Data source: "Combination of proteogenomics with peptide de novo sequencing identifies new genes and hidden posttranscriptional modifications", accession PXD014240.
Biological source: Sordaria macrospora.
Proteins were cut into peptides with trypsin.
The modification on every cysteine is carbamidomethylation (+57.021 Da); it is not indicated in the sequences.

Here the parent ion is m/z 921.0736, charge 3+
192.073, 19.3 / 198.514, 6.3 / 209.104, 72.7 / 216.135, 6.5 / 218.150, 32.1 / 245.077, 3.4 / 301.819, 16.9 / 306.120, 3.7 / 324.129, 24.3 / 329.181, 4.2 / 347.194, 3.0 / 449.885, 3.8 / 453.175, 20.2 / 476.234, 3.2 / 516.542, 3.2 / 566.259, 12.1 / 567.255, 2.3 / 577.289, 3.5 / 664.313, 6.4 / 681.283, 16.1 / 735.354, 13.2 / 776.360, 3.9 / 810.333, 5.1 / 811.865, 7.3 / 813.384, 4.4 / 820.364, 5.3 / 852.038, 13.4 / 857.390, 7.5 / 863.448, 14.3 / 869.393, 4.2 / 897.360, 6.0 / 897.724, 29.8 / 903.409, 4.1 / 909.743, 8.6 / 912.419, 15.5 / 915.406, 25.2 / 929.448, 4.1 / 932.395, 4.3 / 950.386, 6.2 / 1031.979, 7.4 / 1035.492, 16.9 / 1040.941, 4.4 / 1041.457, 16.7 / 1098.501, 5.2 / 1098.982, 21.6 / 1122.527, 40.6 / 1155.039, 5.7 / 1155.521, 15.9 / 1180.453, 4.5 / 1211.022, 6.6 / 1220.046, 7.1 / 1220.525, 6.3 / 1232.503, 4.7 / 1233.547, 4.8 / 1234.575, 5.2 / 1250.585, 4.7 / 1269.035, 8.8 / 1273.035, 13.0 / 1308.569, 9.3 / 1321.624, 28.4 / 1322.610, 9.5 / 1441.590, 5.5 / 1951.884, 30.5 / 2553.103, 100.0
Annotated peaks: y2+ +AK = 218.15, y3+ +E = 347.19, y4+ +E = 476.23, y5+ +T = 577.29, y6+ +S = 664.31, y7+ +A = 735.35, y8+ +K = 863.45, y10+ +GD = 1035.49, y11+ +S = 1122.53, y12+ +Q = 1250.59, y13+ +A = 1321.62, y19+ = 1951.88, y22++ +LDE = 1155.04, y24+ +DE = 2553.10, b2+ +AH = 209.10, b3+ +D = 324.13, b4+ +E = 453.18, b5+ +L = 566.26, b6+ +D = 681.28, b7+ +E = 810.33, b8+ +S = 897.36, y3-H2O+ = 329.18, y12-NH3+ = 1233.55, y20-H2O++ = 1031.98, y23-NH3++ = 1211.02, b3-H2O+ = 306.12, b20-NH3++ = 1040.94, precursor-NH3+++ = 915.41, internal SK = 216.14, internal DE = 245.08
Ranking:
  AHDELDESKDANDAQSGDKASTEEAK, almost certain, 99%
PTMs: none
Calculated mass: 2760.1958 Da
Mass error: +1.1 ppm
Explained intensity: 63%
Bonds covered: 18 of 25
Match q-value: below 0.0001
Precursor neutral mass: 2760.199 Da
Order not fixed by the main ion series: A1-H2, K9-D13, G17-D18, A25-K26